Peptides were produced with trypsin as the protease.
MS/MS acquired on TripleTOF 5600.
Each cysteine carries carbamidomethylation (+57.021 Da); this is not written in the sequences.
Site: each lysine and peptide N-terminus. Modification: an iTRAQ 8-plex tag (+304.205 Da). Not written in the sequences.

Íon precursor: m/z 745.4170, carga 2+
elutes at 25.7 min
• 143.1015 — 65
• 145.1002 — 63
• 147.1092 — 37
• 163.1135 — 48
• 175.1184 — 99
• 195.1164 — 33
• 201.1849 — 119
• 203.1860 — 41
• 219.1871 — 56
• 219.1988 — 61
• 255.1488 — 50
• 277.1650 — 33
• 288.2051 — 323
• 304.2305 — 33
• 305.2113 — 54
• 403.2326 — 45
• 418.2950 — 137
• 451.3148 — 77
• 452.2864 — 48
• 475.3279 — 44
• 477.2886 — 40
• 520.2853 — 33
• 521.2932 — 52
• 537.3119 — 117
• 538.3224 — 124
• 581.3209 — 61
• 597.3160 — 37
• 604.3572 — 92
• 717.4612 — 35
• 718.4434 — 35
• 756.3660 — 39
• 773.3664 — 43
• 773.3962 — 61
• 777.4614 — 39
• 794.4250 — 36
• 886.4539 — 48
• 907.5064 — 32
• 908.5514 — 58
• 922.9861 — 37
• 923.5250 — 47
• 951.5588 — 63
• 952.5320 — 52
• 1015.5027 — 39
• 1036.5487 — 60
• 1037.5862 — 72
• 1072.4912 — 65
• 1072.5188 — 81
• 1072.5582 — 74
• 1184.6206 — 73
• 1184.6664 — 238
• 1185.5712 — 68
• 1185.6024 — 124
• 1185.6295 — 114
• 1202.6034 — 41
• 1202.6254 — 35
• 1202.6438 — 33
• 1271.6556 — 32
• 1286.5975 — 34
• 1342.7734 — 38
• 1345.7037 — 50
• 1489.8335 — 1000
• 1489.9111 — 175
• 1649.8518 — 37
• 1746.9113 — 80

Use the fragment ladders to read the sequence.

The 2+ precursor ion, m/z 745.4170, has neutral mass 1488.819 Da.

y ions in order from the C-terminus, measured from water plus a proton (19.018):
y1 175.1184: +156.1006 = R
y2 288.2051: +113.0867 = L/I
y3 403.2326: +115.0275 = D
y? 773.3664: +370.1338 = a stretch that the mass alone does not identify
y? 886.4539: +113.0875 = L/I
y? 1015.5027: +129.0488 = E
y? 1072.5188: +57.0161 = G
Delta mass, final y ion to intact peptide (MH+): 417.31 = L/I with the terminal +304.21

Beginning at a proton (1.007), read the b ions from the N-terminus:
b1 418.2950: +417.2877 = L/I with the terminal +304.21
b? 604.3572: +186.0622 = a gap consistent with W, or A + D, or E + G
b? 1202.6254: +598.2682 = a stretch that the mass alone does not identify
Delta mass, final b ion to full peptide (MH+ minus water): 269.19 = a gap consistent with L/I + R

Putting the steps together: LGEL<gap 370.1338>DLR. This is not a full sequence. L is written for L/I.

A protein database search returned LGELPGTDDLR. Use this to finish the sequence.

370.1338 Da is PGTD, whose residues add up to 370.149.
The whole peptide comes to 1488.809 Da, against 1488.819 measured.

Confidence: 0.99
Fragment annotation: 288.2051 (y(2)), 418.2950 (b(1)), 175.1184 (y(1)), 604.3572 (b(3)), 1072.5188 (y(10)), 1184.6206 (b(9)-H2O), 305.2113 (cleaved tag), 886.4539 (y(8)), 403.2326 (y(3)), 773.3664 (y(7)), 1015.5027 (y(9)), 756.3660 (y(7)-NH3), 1202.6254 (b(9))